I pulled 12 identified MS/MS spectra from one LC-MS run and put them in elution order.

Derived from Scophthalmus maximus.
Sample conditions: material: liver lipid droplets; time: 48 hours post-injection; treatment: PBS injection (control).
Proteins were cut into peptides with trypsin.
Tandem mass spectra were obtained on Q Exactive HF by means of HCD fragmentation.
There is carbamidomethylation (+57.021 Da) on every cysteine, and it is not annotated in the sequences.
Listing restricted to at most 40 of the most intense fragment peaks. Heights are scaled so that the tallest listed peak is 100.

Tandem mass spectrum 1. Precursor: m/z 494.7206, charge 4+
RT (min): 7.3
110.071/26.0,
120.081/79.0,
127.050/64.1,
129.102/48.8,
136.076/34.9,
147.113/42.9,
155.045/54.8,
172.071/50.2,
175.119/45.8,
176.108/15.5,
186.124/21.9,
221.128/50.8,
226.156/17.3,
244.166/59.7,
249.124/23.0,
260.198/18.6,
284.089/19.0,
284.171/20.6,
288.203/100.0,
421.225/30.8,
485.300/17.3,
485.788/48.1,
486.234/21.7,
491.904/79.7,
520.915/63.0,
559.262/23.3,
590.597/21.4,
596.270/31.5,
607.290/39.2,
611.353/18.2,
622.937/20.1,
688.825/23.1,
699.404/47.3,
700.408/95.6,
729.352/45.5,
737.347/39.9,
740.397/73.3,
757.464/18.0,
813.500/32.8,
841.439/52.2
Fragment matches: imm(H) at 110.071 | y1-H2O+ at 129.102 | imm(Y) at 136.076 | y1+ at 147.113 | b2-NH3+ at 155.045 | b2+ at 172.071 | y2-H2O+ at 226.156 | y2+ at 244.166 | b3-NH3+ at 284.089 | y12+++ at 491.904 | y13+++ at 520.915 | y14+++ at 559.262 | y10++ at 607.290 | y11++ at 688.825 | y12++ at 737.347
Match: GNEDSPYHVNHTM(ox)AYPK (prob. 99%)
Precursor mass error: +0.1 ppm | Bonds covered: 8 of 16

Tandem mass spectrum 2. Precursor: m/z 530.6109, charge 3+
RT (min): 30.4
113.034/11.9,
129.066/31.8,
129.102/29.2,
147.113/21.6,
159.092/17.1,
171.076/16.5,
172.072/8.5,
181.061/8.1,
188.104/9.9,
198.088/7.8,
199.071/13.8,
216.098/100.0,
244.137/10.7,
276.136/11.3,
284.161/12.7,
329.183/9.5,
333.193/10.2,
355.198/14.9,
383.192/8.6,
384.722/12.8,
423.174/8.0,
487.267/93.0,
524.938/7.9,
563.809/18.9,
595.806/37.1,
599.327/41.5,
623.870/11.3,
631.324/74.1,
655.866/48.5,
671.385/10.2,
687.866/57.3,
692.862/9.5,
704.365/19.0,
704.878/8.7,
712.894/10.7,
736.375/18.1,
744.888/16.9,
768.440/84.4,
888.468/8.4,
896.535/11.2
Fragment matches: y1-H2O+ at 129.102 | y1+ at 147.113 | imm(W) at 159.092 | a2+ at 188.104 | b2-H2O+ at 198.088 | b2-NH3+ at 199.071 | b2+ at 216.098 | y4++ at 244.137 | int(M(ox)K) at 276.136 | b3+ at 329.183 | y2+ at 333.193 | b4-NH3+ at 383.192 | y7++ at 384.722 | int(M(ox)M(ox)K) at 423.174 | y4+ at 487.267 | parent-NH3+++ at 524.938 | y10-CH4SO++ at 563.809 | y10++ at 595.806 | y11-CH4SO++ at 599.327 | y11++ at 631.324 | y12-CH4SO++ at 655.866 | y6+ at 671.385 | y12++ at 687.866 | y13-NH3++ at 736.375 | y13++ at 744.888 | y7+ at 768.440 | y8+ at 896.535
Match: TNLAM(ox)M(ox)KPALPGWK (prob. 99%)
Precursor mass error: +0.2 ppm | Bonds covered: 10 of 13

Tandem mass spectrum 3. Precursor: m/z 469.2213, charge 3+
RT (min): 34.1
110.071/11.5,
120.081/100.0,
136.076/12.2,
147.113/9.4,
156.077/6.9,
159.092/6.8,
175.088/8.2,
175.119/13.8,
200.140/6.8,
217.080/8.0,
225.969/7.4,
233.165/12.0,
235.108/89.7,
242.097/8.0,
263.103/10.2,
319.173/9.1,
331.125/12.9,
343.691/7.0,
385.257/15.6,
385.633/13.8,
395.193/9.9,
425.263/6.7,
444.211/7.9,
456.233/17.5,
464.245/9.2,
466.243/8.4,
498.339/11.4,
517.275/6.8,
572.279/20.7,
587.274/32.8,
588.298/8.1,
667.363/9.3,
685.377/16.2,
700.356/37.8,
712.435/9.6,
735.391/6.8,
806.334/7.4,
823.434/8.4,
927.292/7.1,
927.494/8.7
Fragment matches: imm(H) at 110.071 | imm(F) at 120.081 | y1+ at 175.119 | int(SE) at 217.080 | a2+ at 235.108 | b2+ at 263.103 | y3+ at 319.173 | int(SEN) at 331.125 | int(SENI) at 444.211 | y4+ at 456.233 | y8++ at 464.245 | y10++ at 572.279 | y5+ at 587.274 | y6+ at 700.356
Match: DFSENILMHSGR (prob. 99%)
Precursor mass error: -2.5 ppm | Bonds covered: 7 of 11

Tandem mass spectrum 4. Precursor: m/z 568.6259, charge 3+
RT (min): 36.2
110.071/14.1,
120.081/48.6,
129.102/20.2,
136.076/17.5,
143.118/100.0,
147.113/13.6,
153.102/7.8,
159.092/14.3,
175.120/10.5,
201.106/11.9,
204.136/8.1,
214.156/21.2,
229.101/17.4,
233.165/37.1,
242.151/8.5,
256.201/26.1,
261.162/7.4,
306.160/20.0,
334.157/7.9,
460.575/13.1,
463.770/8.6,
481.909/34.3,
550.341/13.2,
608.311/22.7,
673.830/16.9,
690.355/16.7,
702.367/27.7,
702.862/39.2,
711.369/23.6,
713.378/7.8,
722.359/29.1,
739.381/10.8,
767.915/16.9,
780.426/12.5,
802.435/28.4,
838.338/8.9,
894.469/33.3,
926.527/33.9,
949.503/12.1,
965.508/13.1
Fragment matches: imm(H) at 110.071 | imm(F) at 120.081 | y1-H2O+ at 129.102 | y1+ at 147.113 | y2+ at 204.136 | a2+ at 233.165 | int(LAG) at 242.151 | b2+ at 261.162 | y13+++ at 481.909 | y11++ at 608.311 | y12++ at 673.830 | y13-CH4SO++ at 690.355 | b6-NH3+ at 713.378 | y13++ at 722.359
Match: LFPMIQNM(ox)HTSLAGK (prob. 85%)
Precursor mass error: +1.4 ppm | Bonds covered: 5 of 14

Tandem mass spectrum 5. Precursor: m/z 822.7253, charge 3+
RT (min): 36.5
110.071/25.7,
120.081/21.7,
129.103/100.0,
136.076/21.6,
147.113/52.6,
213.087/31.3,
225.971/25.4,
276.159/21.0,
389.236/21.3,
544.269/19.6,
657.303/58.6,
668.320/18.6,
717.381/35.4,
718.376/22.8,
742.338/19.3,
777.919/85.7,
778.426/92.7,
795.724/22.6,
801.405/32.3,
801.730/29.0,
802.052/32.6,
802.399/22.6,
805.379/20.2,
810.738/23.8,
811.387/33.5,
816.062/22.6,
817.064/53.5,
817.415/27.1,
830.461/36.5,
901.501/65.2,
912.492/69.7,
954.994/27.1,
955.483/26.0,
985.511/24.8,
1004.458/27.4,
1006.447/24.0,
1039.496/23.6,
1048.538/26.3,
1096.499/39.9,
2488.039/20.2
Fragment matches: imm(H) at 110.071 | imm(F) at 120.081 | y1-H2O+ at 129.103 | y1+ at 147.113 | y2+ at 276.159 | y3+ at 389.236 | b5+ at 657.303 | y6+ at 717.381 | b7+ at 811.387 | parent-NH3+++ at 817.064 | y7+ at 830.461 | y8+ at 901.501 | y9+ at 1048.538
Match: FKEDHPGQFGSSTM(ox)ALEQALEK (prob. 90%)
Precursor mass error: +0.3 ppm | Bonds covered: 9 of 21

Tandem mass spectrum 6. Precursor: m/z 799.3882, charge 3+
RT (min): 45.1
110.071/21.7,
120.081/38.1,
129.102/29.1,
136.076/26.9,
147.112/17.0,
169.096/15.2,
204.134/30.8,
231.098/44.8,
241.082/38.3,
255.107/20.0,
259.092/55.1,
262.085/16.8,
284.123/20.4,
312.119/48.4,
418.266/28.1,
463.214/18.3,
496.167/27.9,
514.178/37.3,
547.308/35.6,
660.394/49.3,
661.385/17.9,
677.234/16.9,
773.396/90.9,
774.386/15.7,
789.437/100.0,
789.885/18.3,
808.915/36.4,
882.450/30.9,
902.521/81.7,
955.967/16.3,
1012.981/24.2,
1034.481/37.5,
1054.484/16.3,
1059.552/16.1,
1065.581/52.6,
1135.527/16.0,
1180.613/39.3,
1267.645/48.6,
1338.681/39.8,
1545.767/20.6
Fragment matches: imm(H) at 110.071 | imm(F) at 120.081 | y1-H2O+ at 129.102 | y1+ at 147.112 | b4-H2O+ at 255.107 | y13++ at 773.396 | y14++ at 808.915 | y15++ at 882.450 | y16++ at 955.967 | y17++ at 1012.981
Match: GGASVNM(ox)FAPNIDQMHVVDHLK (prob. 90%)
Precursor mass error: +0.6 ppm | Bonds covered: 6 of 21

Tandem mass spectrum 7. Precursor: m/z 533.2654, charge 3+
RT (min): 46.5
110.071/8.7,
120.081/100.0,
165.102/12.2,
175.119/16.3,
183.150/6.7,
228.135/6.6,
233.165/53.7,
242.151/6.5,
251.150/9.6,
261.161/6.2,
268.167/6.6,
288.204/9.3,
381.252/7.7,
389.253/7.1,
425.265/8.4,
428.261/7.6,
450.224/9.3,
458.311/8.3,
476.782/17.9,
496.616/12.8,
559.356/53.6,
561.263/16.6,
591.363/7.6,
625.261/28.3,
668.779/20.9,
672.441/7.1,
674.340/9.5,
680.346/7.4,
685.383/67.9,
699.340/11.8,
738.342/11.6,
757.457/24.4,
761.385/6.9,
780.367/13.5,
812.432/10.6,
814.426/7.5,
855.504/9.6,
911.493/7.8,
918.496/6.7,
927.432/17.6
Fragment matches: y1+ at 175.119 | b2+ at 242.151 | y5-CH4SO+ at 561.263 | y5+ at 625.261 | y6+ at 738.342 | b6+ at 761.385
Match: LQYLDQVISESM(ox)R (prob. 90%)
Precursor mass error: -4.6 ppm | Bonds covered: 5 of 12

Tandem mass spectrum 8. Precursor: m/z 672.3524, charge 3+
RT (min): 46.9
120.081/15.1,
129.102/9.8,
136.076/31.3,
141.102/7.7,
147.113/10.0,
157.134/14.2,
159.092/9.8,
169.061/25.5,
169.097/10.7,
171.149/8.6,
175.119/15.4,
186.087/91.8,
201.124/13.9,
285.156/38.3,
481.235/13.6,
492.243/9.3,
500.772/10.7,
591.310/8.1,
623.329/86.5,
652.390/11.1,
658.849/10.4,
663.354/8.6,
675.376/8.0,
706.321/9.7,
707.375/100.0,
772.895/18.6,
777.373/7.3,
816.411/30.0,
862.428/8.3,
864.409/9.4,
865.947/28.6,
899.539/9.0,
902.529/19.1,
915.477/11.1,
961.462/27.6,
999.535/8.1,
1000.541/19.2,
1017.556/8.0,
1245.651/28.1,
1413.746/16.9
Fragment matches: int(PA-CO) at 141.102 | b2-NH3+ at 169.061 | int(PA) at 169.097 | y1+ at 175.119 | b2+ at 186.087 | b3+ at 285.156 | y8-NH3++ at 500.772 | y10++ at 623.329 | y5+ at 652.390 | y11++ at 658.849 | y12++ at 707.375 | y13++ at 772.895 | y14++ at 816.411 | y15++ at 865.947 | y7+ at 902.529 | y16++ at 915.477 | y8-NH3+ at 1000.541 | y8+ at 1017.556 | y10+ at 1245.651 | y12+ at 1413.746
Match: GQVVSMPAPMDHINLHIR (prob. 99%)
Precursor mass error: +5.6 ppm | Bonds covered: 11 of 17

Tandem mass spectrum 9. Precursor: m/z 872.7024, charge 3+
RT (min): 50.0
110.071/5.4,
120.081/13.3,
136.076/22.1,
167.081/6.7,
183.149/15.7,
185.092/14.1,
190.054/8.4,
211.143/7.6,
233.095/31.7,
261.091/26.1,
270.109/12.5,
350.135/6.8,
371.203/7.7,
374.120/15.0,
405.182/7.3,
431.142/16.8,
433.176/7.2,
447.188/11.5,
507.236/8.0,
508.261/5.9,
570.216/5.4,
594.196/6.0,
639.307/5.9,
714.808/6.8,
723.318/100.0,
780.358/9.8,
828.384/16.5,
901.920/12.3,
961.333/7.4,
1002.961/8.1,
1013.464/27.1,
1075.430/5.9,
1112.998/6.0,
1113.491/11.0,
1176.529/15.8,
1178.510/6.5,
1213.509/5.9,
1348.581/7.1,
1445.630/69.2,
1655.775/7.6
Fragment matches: imm(H) at 110.071 | imm(F) at 120.081 | imm(Y) at 136.076 | int(PI-CO) at 183.149 | int(PI) at 211.143 | a2+ at 233.095 | b2+ at 261.091 | int(PGD) at 270.109 | int(SDF) at 350.135 | y3+ at 371.203 | b3-H2O+ at 374.120 | b4-H2O+ at 431.142 | int(SDFP) at 447.188 | y8++ at 507.236 | y4+ at 508.261 | b5-H2O+ at 594.196 | y5+ at 639.307 | y12-NH3++ at 714.808 | y12++ at 723.318 | y14++ at 828.384 | y15++ at 901.920 | b8+ at 961.333 | y17++ at 1002.961 | y8+ at 1013.464 | y19++ at 1112.998 | y19++ isotope at 1113.491 | y9+ at 1176.529 | y20++ at 1178.510 | y11+ at 1348.581 | y12+ at 1445.630 | y14+ at 1655.775
Match: EMMGYSDFPIPGDYPNYMHHSK (prob. 99%)
Precursor mass error: -2.5 ppm | Bonds covered: 12 of 21

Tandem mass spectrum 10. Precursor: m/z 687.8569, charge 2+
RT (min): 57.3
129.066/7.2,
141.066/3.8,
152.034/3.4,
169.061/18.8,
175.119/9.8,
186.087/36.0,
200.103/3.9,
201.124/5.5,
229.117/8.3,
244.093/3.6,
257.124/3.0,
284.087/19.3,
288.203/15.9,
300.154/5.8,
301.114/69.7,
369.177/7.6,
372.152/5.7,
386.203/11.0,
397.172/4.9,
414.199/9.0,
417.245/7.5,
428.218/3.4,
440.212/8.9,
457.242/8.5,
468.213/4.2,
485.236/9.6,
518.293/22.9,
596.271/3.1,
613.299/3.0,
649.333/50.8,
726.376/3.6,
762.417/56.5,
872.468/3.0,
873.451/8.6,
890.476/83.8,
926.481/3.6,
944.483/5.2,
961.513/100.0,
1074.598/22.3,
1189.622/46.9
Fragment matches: b2-NH3+ at 169.061 | y1+ at 175.119 | b2+ at 186.087 | int(AQ) at 200.103 | int(DL-CO) at 201.124 | int(DL) at 229.117 | int(QD) at 244.093 | b3-NH3+ at 284.087 | y2+ at 288.203 | int(DLA) at 300.154 | b3+ at 301.114 | a4+ at 386.203 | b4-NH3+ at 397.172 | b4+ at 414.199 | y3+ at 417.245 | a5+ at 457.242 | b5-NH3+ at 468.213 | b5+ at 485.236 | y4+ at 518.293 | b6-NH3+ at 596.271 | b6+ at 613.299 | y5+ at 649.333 | b7+ at 726.376 | y6+ at 762.417 | y7-H2O+ at 872.468 | y7-NH3+ at 873.451 | y7+ at 890.476 | y8-NH3+ at 944.483 | y8+ at 961.513 | y9+ at 1074.598 | y10+ at 1189.622
Match: GQDLAQLMTEIR (prob. 99%)
Precursor mass error: +1.4 ppm | Bonds covered: 10 of 11

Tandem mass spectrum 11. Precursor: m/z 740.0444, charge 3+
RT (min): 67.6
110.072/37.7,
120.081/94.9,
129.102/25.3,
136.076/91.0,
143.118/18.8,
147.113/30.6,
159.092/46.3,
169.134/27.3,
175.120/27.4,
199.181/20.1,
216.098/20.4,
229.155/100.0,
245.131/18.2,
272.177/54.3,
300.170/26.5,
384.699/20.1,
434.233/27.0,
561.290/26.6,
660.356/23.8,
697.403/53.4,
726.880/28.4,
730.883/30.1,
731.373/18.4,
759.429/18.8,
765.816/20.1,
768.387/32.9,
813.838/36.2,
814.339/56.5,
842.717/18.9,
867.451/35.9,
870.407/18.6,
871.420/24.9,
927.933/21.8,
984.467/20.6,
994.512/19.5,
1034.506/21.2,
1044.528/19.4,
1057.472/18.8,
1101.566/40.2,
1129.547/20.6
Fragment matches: imm(F) at 120.081 | y1-H2O+ at 129.102 | y1+ at 147.113 | b2+ at 245.131 | y5+ at 561.290 | y6+ at 660.356 | y7+ at 759.429 | y10+ at 1044.528 | y11+ at 1101.566
Match: IMTFIGGPATQGPGMVVGDELK (prob. 90%)
Precursor mass error: -2.7 ppm | Bonds covered: 7 of 21

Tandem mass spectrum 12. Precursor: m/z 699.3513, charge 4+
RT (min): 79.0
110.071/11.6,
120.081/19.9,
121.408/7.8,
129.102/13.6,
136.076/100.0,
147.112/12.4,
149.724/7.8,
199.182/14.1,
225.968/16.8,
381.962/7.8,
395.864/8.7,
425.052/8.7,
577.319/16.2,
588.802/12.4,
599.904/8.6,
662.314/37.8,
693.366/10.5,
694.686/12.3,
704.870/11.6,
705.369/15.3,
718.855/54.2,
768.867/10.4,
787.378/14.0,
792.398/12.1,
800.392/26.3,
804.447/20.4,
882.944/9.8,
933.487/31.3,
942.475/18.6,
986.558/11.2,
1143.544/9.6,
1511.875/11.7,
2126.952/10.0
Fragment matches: imm(H) at 110.071 | imm(F) at 120.081 | y1-H2O+ at 129.102 | imm(Y) at 136.076 | y1+ at 147.112 | y5+ at 577.319 | b9++ at 588.802 | b10++ at 662.314 | b11++ at 718.855 | b12++ at 800.392 | y7+ at 804.447 | y8+ at 933.487
Match: KFDFIHM(ox)IQM(ox)LYYVENLTDTIK (prob. 90%)
Precursor mass error: +0.1 ppm | Bonds covered: 8 of 21